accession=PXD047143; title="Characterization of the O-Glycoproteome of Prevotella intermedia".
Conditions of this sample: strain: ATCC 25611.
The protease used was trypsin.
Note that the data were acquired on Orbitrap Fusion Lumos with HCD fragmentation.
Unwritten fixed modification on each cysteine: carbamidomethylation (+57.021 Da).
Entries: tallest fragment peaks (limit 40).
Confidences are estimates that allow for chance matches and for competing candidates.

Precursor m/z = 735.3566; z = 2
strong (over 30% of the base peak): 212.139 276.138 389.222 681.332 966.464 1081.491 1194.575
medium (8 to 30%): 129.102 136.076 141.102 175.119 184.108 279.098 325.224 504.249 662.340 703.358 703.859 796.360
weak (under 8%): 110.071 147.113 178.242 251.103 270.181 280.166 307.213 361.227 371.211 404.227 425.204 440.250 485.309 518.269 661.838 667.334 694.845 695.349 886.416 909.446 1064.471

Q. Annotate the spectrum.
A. [(136.076, "imm. Y"), (175.119, "y1"), (212.139, "b2-CH4SO"), (251.103, "int DY-CO"), (276.138, "b2"), (279.098, "int DY"), (325.224, "b3-CH4SO"), (361.227, "a3"), (371.211, "b3-H2O"), (389.222, "b3"), (404.227, "y3"), (440.250, "b4-CH4SO"), (504.249, "b4"), (518.269, "y4"), (661.838, "y11(2+)"), (662.340, "y11(2+) M+1"), (681.332, "y5"), (703.358, "parent-CH4SO(2+)"), (703.859, "parent-CH4SO(2+) M+1"), (796.360, "y6"), (909.446, "y7"), (966.464, "y8"), (1064.471, "y9-NH3"), (1081.491, "y9"), (1194.575, "y10")]

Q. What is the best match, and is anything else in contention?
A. M[+15.9949]KIDGLDYNTQR
Assignment confidence: confident, 99%
Alternative assignments: n/a

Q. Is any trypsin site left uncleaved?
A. Yes: after K2 (1 in all).

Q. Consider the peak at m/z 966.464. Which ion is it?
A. The ion observed at m/z 966.464 is y8. It represents the last 8 residues (GLDYNTQR), charge 1+.